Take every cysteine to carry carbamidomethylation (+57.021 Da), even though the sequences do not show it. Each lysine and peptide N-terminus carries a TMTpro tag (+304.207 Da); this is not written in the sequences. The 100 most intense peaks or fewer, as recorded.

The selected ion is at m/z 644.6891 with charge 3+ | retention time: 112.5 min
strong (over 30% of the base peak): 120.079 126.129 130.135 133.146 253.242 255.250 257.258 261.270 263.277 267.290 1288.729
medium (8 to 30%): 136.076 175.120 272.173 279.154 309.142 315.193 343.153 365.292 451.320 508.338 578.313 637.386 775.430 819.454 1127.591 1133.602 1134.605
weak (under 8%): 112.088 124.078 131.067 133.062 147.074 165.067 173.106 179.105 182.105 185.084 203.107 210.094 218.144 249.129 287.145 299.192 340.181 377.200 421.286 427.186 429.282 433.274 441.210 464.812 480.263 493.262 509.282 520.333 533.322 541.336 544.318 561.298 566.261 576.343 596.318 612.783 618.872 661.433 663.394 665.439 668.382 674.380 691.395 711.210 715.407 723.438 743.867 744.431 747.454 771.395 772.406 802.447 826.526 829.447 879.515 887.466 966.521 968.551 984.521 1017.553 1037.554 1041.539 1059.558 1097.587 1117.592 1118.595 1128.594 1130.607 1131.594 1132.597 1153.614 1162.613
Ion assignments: y1 (451.320), y2 (508.338), y3 (637.386), y5 (879.515), b3 (578.313), b4 (691.395), b5 (819.454), b6 (966.521), F immonium (120.079), tag reporter (126.129), tag reporter (130.135), tag reporter (133.146)
Candidate peptides:
1. ESGLQFSELEGK (highly likely)
Chemical formula: C73[13C]14H140N16[15N]4O28 | Precursor mass error: -2.2 ppm | Matched intensity: 23% | From protein: [histone-H3]-N(6),N(6)-dimethyl-L-lysine(4) FAD-dependent demethylase (Kdm1b, G3GUG6)

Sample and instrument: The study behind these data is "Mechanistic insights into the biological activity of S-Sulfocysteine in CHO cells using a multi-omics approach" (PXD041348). organism=Cricetulus griseus. Sample conditions: run type: fraction series; strain: CHO-K1 GS; material: cells; extract: tryptic peptides, high pH reversed-phase fraction; fraction: fraction 2. Digestion enzyme: trypsin. The data come from timsTOF Pro.